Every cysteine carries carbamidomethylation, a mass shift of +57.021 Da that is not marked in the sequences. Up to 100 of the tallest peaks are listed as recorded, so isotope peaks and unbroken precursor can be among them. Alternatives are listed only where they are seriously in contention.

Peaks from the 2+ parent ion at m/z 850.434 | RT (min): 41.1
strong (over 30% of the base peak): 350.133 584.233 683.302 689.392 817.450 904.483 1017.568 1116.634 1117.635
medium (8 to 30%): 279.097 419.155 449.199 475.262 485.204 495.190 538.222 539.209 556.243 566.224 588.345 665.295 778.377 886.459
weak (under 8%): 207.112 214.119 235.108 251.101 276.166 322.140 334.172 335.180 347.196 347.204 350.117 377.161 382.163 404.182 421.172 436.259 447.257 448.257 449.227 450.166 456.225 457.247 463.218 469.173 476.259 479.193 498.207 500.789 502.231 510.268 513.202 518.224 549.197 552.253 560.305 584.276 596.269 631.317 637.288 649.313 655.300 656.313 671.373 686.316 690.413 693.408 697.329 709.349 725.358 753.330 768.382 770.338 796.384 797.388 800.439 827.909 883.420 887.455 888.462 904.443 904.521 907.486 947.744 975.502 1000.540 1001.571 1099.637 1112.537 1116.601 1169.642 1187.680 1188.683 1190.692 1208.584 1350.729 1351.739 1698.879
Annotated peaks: y(2) +TR 276.166; y(3) +A 347.204; y(4) +Q 475.262; y(5) +L 588.345; y(6) +T 689.392; y(7) +Q 817.450; y(8) +S 904.483; y(9) +L 1017.568; y(10) +V 1116.634; y(11) +A 1187.680; y(12) +Y 1350.729; b(2) +SF 235.108; b(3) +D 350.133; b(4) +Y 513.202; b(5) +A 584.233; b(6) +V 683.302; b(7) +L 796.384; b(8) +S 883.420; y(4)-H2O 457.247; y(9)-NH3 1000.540; b(4)-H2O 495.190; b(5)-H2O 566.224; b(6)-H2O 665.295; b(7)-H2O 778.377; b(11)-NH3 1208.584; a(2) 207.112; a(3) 322.140; a(4) 485.204; a(5) 556.243; internal DY-CO 251.101; internal DY 279.097; internal YAVL 447.257; internal DYAV 449.199; internal YAVL M+1 448.257; y(10) M+1 1117.635; y(11) M+1 1188.683; y(12) M+1 1351.739
ID: SFDYAVLSQTLQATR, 0.99
Mods: none
Formula: C75H118N20O25
Calculated mass: 1698.8577 Da
Matched intensity: 74%
Cleavages seen: 12 of 14
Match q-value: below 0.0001
Measured neutral mass: 1698.853 Da
Order not shown by the fragments: S1-F2, T14-R15

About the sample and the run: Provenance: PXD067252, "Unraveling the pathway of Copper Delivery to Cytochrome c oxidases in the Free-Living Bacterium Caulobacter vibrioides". Biological source: Caulobacter vibrioides NA1000. The sample: strain: NA1000; material: whole cells. The proteins underwent trypsin digestion. Instrument used: timsTOF Pro.